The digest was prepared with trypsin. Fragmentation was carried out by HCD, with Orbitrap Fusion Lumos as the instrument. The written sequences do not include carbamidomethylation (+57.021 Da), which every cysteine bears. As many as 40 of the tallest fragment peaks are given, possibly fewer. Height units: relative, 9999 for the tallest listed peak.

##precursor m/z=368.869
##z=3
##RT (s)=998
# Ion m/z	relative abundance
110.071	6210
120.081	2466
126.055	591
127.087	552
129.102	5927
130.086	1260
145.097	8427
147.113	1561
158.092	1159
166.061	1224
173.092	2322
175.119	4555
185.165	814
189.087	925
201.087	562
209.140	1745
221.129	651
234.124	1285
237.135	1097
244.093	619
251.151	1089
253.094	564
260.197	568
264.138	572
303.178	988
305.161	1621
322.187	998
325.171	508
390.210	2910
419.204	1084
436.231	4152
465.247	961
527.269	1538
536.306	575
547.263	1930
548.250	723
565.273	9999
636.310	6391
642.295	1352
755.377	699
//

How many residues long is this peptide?
Residues: 10.

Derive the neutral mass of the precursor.
1103.585 Da, i.e. (m/z − 1.00728) × 3.

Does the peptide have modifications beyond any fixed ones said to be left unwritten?
Negative.

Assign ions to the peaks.
* 175.119 = y_1
* 303.178 = y_3
* 390.210 = y_4
* 527.269 = y_5
* 264.138 = y_5++
* 642.295 = y_6
* 755.377 = y_7
* 251.151 = b_2
* 158.092 = y_1-NH3
* 465.247 = internal-HVID
* 110.071 = imm H

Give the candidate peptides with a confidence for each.
IHVIDHSGAR
Probability correct: 99%

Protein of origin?
Tubulin-folding cofactor B (TBCB, Q99426), residues 85 to 94.

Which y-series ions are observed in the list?
y1, y3, y4, y5, y6 and y7.

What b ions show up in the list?
b2.

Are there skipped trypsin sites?
Count: 0.